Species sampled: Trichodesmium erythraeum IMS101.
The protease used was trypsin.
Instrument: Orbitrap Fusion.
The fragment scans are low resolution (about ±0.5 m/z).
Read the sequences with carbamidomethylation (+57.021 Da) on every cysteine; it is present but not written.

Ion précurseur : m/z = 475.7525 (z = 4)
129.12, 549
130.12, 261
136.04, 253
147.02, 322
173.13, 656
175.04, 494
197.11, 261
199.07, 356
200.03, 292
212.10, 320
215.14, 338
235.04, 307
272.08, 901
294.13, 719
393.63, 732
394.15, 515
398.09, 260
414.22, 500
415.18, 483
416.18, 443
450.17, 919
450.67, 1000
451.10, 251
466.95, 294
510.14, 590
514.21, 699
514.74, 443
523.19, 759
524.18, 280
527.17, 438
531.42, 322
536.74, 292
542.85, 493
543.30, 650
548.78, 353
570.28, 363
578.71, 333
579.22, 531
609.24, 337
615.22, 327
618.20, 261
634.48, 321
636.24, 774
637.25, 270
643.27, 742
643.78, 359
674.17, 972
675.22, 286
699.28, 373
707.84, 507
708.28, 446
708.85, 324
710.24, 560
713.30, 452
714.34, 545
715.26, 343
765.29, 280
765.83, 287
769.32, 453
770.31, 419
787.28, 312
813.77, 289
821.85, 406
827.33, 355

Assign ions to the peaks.
175.04 is y1 +R, 543.30 is y4 +IVR, 450.67 is y8^2+, 514.21 is y9^2+ +K, 579.22 is y10^2+ +E, 643.27 is y11^2+ +E, 707.84 is y12^2+ +E, 765.29 is y13^2+ +N, 821.85 is y14^2+ +N, 615.22 is b6 or y16^3+

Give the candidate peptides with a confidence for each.
GSLNNEEEKIGADIVRR
Confidence: 99%

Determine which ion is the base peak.
The ion observed at m/z 450.67 is y8^2+. It represents the last 8 residues (IGADIVRR), charge 2+.

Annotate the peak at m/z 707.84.
The ion at m/z 707.84 is y12^2+, corresponding to the last 12 residues (EEEKIGADIVRR), charge 2+.

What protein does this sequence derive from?
Chaperonin GroEL 1 (groEL1, Q119S1), residues 429 to 445.

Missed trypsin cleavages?
The number of missed sites is 2: after K9 and R16.